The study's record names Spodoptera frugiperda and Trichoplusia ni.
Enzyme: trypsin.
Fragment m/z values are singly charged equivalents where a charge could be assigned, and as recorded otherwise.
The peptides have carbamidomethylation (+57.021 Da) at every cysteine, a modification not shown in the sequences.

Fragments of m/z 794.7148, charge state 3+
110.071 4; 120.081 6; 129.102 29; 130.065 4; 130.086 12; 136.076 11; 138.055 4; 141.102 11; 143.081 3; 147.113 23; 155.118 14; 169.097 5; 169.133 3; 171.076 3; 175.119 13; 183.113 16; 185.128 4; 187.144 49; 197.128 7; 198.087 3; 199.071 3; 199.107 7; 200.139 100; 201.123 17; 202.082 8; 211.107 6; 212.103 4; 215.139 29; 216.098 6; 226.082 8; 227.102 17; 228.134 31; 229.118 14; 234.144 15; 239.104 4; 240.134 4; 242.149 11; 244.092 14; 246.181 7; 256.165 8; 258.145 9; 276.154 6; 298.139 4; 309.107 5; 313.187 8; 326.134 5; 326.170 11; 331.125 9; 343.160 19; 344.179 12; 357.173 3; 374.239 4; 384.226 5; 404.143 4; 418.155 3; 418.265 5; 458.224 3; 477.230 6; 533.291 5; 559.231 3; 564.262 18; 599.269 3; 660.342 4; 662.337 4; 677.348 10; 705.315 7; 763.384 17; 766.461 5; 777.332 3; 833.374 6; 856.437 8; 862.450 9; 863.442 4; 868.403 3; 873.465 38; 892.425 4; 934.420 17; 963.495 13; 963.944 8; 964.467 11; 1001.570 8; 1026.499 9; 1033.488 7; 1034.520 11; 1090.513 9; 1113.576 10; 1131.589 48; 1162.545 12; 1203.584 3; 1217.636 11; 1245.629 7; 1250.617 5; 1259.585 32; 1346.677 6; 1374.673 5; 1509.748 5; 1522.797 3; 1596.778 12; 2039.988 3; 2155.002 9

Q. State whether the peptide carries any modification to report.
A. No, there is none to report.

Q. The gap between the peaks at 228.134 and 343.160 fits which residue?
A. Here the gap is 115.026, a match for aspartate (D) with its residue mass of 115.027.

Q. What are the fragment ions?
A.
- y1-18, 129.102
- y1-17, 130.086
- Imm-Y, 136.076
- y1, 147.113
- a2, 200.139
- b2-17, 211.107
- b2, 228.134
- y2, 234.144
- b3-17, 326.134
- int SNE, 331.125
- b3, 343.160
- int SNES, 418.155
- y4, 477.230
- y5, 564.262
- y6, 677.348
- y8-17, 856.437
- y8, 873.465
- y17^2, 963.944
- y9, 1001.570
- y10-17, 1113.576
- y11, 1217.636
- y12, 1346.677
- y13, 1509.748
- y14, 1596.778
- y18, 2039.988
- y19, 2155.002

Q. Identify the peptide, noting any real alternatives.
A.
1. NIDISNESYESEKPVISNESK (0.99)